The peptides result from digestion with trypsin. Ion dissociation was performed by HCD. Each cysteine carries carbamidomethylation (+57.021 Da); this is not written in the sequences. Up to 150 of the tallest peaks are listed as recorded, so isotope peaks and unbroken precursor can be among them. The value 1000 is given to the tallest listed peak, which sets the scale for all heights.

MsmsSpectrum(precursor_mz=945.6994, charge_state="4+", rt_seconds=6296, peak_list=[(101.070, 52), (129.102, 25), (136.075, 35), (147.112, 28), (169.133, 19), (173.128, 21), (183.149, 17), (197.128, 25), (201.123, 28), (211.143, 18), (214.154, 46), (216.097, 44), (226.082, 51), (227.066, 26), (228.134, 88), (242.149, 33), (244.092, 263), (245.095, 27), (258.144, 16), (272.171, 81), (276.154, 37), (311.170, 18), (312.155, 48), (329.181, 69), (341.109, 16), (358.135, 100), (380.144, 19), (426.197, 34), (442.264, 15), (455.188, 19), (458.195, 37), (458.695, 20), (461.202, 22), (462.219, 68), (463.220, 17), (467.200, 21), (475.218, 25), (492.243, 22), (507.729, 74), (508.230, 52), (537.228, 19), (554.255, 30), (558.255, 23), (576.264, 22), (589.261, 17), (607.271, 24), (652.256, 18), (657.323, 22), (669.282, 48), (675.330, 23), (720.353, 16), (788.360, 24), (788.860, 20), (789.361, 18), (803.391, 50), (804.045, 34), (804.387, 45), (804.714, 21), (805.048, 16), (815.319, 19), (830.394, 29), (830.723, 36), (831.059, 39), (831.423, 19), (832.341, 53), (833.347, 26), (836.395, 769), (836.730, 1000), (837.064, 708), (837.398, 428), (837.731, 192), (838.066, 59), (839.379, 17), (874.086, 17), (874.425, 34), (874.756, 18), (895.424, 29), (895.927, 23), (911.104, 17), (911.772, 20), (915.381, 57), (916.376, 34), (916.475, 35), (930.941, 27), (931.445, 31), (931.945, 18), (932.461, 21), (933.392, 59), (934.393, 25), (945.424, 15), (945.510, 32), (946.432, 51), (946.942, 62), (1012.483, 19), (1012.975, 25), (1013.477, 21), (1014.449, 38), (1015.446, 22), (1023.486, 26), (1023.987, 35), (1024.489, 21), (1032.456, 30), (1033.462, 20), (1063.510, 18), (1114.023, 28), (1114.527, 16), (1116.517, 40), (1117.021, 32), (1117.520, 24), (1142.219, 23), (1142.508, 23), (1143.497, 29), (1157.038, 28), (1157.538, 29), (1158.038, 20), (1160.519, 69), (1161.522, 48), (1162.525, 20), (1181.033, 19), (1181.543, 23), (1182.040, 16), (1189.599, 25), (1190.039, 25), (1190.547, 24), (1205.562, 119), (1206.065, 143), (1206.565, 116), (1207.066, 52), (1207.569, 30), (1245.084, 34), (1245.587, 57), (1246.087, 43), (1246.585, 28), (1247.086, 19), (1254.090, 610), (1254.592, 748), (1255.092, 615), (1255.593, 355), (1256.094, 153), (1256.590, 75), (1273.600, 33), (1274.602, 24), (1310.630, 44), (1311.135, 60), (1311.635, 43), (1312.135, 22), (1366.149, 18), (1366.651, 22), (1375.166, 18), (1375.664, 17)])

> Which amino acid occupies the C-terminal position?
The residue is lysine (K).

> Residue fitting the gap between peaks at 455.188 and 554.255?
gap=99.067; residue=valine (V); residue mass=99.068

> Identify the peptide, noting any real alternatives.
{"NENPVDYTVQIPPSTTYAITPMKRPMEEDGEEK": 0.99}

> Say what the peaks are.
Imm-Q 101.070, y1-H2O 129.102, Imm-Y 136.075, y1 147.112, internal PV-CO 169.133, internal TV-CO 173.128, internal IP-CO 183.149, internal PV 197.128, internal TV 201.123, internal IP 211.143, internal QI-CO 214.154, a2 216.097, b2-H2O 226.082, b2-NH3 227.066, internal VQ 228.134, internal QI 242.149, b2 244.092, b2 isotope 245.095, y2-H2O 258.144, y2 276.154, internal NPV 311.170, internal PVD 312.155, internal TVQ 329.181, b3-NH3 341.109, b3 358.135, internal DYT 380.144, internal NPVD 426.197, internal TVQI 442.264, b4 455.188, y4 462.219, y4 isotope 463.220, internal PVDY 475.218, internal YTVQ 492.243, b5-NH3 537.228, b5 554.255, internal PVDYT 576.264, b6-NH3 652.256, b6 669.282, internal PVDYTV 675.330, y13^2+ 788.360, y13^2+ isotope 788.860, y13^2+ 2nd isotope 789.361, y21^3+ 804.045, y21^3+ isotope 804.387, y21^3+ 2nd isotope 804.714, y21^3+ 3rd isotope 805.048, b7-NH3 815.319, b7 832.341, b7 isotope 833.347, y22^3+ 836.395, y22^3+ isotope 836.730, y22^3+ 2nd isotope 837.064, y22^3+ 3rd isotope 837.398, y23^3+ 874.086, y23^3+ isotope 874.425, y23^3+ 2nd isotope 874.756, y15^2+ 895.424, y15^2+ isotope 895.927, b8-H2O 915.381, y16^2+ 930.941, y16^2+ isotope 931.445, y16^2+ 2nd isotope 931.945, b8 933.392, b8 isotope 934.393, y17^2+ 1012.483, b9-H2O 1014.449, b9-H2O isotope 1015.446, b9 1032.456, b9 isotope 1033.462, b10-H2O 1142.508, b10-NH3 1143.497, y20^2+ 1157.038, y20^2+ isotope 1157.538, y20^2+ 2nd isotope 1158.038, b10 1160.519, b10 isotope 1161.522, b10 2nd isotope 1162.525, y21^2+ 1205.562, y21^2+ isotope 1206.065, y21^2+ 2nd isotope 1206.565, y21^2+ 3rd isotope 1207.066, y22-H2O^2+ 1245.084, y22-NH3^2+ 1245.587, y22-NH3^2+ isotope 1246.087, y22-NH3^2+ 2nd isotope 1246.585, y22-NH3^2+ 3rd isotope 1247.086, y22^2+ 1254.090, y22^2+ isotope 1254.592, y22^2+ 2nd isotope 1255.092, y22^2+ 3rd isotope 1255.593, b11 1273.600, b11 isotope 1274.602, y23^2+ 1310.630, y23^2+ isotope 1311.135, y23^2+ 2nd isotope 1311.635, y23^2+ 3rd isotope 1312.135, y24-NH3^2+ 1366.149, y24-NH3^2+ isotope 1366.651

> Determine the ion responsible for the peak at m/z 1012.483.
m/z: 1012.483 | Ion: y17^2+ | Description: the last 17 residues (YAITPMKRPMEEDGEEK), charge 2+

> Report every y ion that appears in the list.
y1, y2, y4, y13, y15, y16, y17, y20, y21, y22 and y23.

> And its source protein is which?
Interleukin enhancer-binding factor 3 (ILF3, Q12906), residues 349 to 381.